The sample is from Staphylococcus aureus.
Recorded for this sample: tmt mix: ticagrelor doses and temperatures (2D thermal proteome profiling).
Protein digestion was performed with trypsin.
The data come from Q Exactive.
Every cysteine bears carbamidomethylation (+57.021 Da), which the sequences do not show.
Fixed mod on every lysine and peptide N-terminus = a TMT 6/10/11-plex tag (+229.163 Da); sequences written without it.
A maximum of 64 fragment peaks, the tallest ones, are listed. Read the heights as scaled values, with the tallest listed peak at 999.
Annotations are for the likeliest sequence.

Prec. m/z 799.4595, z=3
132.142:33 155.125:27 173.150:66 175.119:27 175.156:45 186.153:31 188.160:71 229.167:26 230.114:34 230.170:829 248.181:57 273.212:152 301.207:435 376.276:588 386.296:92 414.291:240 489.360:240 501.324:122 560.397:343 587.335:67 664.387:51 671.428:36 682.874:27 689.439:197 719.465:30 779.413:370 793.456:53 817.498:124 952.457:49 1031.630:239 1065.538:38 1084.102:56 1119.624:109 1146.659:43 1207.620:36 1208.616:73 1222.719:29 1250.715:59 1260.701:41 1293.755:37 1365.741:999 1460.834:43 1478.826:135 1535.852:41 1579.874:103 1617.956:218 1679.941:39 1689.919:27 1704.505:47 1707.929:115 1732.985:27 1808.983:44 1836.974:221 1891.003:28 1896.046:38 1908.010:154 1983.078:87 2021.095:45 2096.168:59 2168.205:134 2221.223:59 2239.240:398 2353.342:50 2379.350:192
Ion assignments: y1 +K = 376.276; y2 +I = 489.360; y3 +A = 560.397; y4 +E = 689.439; y5 +Q = 817.498; y7 +IT = 1031.630; y8 +D = 1146.659; y9 +N = 1260.701; y10 +K = 1617.956; y11 +D = 1732.985; y12 +Y = 1896.046; y13 +S = 1983.078; y14 +I = 2096.168; b1 +A = 301.207; b2 +I = 414.291; b3 +S = 501.324; b4 +Y = 664.387; b5 +D = 779.413; b7 +KN = 1250.715; b8 +D = 1365.741; b9 +I = 1478.826; b10 +T = 1579.874; b11 +Q = 1707.929; b12 +E = 1836.974; b13 +A = 1908.010; b14 +I = 2021.095; y4-18 = 671.428; b11-18 = 1689.919; a1 = 273.212; a2 = 386.296; a7 = 1222.719; a11 = 1679.941; a12 = 1808.983; precursor-18(3+) = 793.456; internal TQ = 230.114; internal DKN = 587.335; intact tag = 230.170
Peptide call: AISYDKNDITQEAIK
Probability correct: 99%
Calculated mass: 2395.3567 Da | Bond coverage: 14 of 14 | Order not shown by the fragments: none